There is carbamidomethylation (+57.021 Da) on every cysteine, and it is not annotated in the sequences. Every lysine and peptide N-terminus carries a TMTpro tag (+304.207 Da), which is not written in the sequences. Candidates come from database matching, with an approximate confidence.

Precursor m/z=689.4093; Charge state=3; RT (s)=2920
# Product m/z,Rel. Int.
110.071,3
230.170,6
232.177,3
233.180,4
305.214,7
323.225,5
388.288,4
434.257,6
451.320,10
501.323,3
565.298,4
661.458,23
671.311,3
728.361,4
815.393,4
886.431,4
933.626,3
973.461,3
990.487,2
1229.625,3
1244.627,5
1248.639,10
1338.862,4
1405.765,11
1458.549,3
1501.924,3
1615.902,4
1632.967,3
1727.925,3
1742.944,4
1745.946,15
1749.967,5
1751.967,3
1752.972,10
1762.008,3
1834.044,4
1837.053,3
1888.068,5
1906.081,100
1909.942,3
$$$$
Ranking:
  EMYSASKPLK [99%]
Formula: C75[13C]21H159N15[15N]6O25S | Source protein: Adenosylhomocysteinase (Ahcy, P10760) | Protein's organism: Rattus norvegicus
Ions assigned: {"intact tag": 305.214, "b1": 434.257, "y1": 451.320, "b2": 565.298, "y3": 661.458, "b3": 728.361, "b4": 815.393, "b5": 886.431, "b6": 973.461, "y7": 1338.862, "b7": 1405.765, "y8": 1501.924, "b9": 1615.902, "y9": 1632.967}

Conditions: Source species: Rattus norvegicus. Digestion of the proteins employed trypsin. MS/MS acquired on Q Exactive HF.